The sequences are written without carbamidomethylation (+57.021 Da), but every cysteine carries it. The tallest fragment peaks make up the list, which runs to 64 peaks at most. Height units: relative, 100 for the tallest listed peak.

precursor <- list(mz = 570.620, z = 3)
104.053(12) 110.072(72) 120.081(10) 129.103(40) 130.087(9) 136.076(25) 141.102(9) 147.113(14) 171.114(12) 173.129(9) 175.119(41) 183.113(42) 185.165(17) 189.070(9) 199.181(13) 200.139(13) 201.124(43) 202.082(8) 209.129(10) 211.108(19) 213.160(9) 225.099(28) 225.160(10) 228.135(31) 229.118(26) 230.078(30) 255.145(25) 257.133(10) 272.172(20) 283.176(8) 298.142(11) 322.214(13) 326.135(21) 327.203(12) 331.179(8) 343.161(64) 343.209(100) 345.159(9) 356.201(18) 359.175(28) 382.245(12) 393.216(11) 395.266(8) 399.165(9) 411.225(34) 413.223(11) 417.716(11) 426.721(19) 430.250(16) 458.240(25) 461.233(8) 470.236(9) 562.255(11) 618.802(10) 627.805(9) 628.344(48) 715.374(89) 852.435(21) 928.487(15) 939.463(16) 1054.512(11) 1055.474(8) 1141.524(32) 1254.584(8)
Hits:
1. LNDLLSDSHSGIDAPR (confident)
Elemental formula: C71H116N22O27 | Share of listed intensity explained: 67% | Bonds covered: 12 of 15 | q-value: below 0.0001 | Protein's organism: Neurospora crassa | Neutral mass: 1708.838 Da
Interpreted peaks:
y1	175.12
y2	272.17
y3	343.21
y4	458.24
y6	628.34
y7	715.37
y8	852.44
y8^2	426.72
y9	939.46
y9^2	470.24
y11	1141.52
y12^2	627.81
b2	228.14
b3	343.16
y2-NH3	255.15
y8-H2O^2	417.72
y9-H2O^2	461.23
y11-H2O^2	562.26
y12-H2O^2	618.80
b2-NH3	211.11
b3-NH3	326.14
a2	200.14
int(GI)	171.11
int(LS-CO)	173.13
int(LS-H2O)	183.11
int(LS)	201.12
int(ND-CO)	202.08
int(SH)	225.10
int(DL)	229.12
int(ND)	230.08
Imm-H	110.07

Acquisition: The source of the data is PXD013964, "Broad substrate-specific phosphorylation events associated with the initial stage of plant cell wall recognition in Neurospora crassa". organism=Neurospora crassa. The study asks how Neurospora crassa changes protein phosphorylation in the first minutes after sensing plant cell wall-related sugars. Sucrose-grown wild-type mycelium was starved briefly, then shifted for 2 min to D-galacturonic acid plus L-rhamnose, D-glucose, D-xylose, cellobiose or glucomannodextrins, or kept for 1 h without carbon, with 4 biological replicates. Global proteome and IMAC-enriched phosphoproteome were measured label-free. Sample conditions: strain: FGSC 2489; genotype: wild type; medium: Vogel's salts, pre-grown on 2% sucrose; treatment: D-galacturonic acid + L-rhamnose; dose: 1 mM each; time: 2 minute. Enzyme used for proteolysis: trypsin. Spectra from Q Exactive.